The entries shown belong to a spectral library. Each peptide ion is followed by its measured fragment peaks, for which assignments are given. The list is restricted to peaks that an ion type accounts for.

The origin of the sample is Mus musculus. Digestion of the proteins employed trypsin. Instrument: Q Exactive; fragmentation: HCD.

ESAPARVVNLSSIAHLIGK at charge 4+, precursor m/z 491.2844
638.399; I=1000 y6
419.504; I=744 y16^4
567.361; I=711 y5
925.532; I=609 y9
419.756; I=580 y8^2
200.139; I=497 internal-NL-CO
204.134; I=479 y2
637.377; I=472 internal-PARVVN
838.512; I=440 y8
594.297; I=433 b6-H2O
559.005; I=411 y16^3
322.187; I=396 internal-IAH
906.482; I=370 b9-H2O
693.364; I=354 b7-H2O
751.476; I=302 y7
430.302; I=291 y4
297.653; I=273 b6-H2O^2
463.779; I=269 y9^2 M+1
792.432; I=266 b8-H2O
463.275; I=247 y9^2
317.219; I=242 y3
147.112; I=217 y1
199.071; I=212 b2-H2O
319.698; I=205 y6^2
284.184; I=203 y5^2
228.133; I=201 internal-NL
576.832; I=187 y11^2
526.652; I=184 y15^3
173.129; I=183 internal-LS-CO
189.087; I=177 a2
251.150; I=160 internal-HL
325.198; I=159 internal-PAR
169.098; I=142 internal-AP
209.103; I=131 internal-AH
214.119; I=128 internal-VN
201.124; I=116 internal-LS
141.102; I=102 internal-AP-CO
Chance of being right: 99%

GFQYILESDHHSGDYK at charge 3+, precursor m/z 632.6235
177.102; I=1000 a2
310.175; I=818 y2
205.097; I=364 b2
644.283; I=361 y11^2
333.155; I=336 b3
249.160; I=320 internal-YI-CO
136.075; I=284 immonium Y
569.256; I=222 y5
147.112; I=213 y1
782.855; I=207 y13^2 M+1
706.312; I=206 y6
782.358; I=194 y13^2
1045.434; I=191 y9
837.876; I=186 y14-NH3^2
225.123; I=183 internal-LE-H2O
843.369; I=182 y7
277.155; I=178 internal-YI
1287.558; I=176 y11
700.820; I=168 y12^2
1174.482; I=162 y10
635.275; I=128 y11-H2O^2
264.134; I=125 internal-QY-CO
587.740; I=124 y10^2
292.128; I=123 internal-QY
578.732; I=108 y10-H2O^2
523.219; I=101 y9^2
692.316; I=95 y12-NH3^2
397.147; I=94 internal-HSGD
215.139; I=89 internal-LE-CO
496.220; I=80 b4
292.165; I=75 y2-H2O
958.401; I=74 y8
243.133; I=74 internal-LE
Chance of being right: 99%

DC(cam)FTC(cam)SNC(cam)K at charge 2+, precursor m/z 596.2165
276.065; I=1000 b2
120.081; I=710 immonium F
769.297; I=629 y6
916.365; I=387 y7
668.250; I=387 y5
84.081; I=304 immonium K-NH3
508.222; I=293 y4
129.102; I=284 y1-H2O
248.070; I=268 a2
147.113; I=236 y1
133.043; I=203 immonium C(cam)
88.040; I=179 a1
130.086; I=161 y1-NH3
421.187; I=154 y3
307.143; I=140 y2
423.138; I=116 b3
Chance of being right: 99%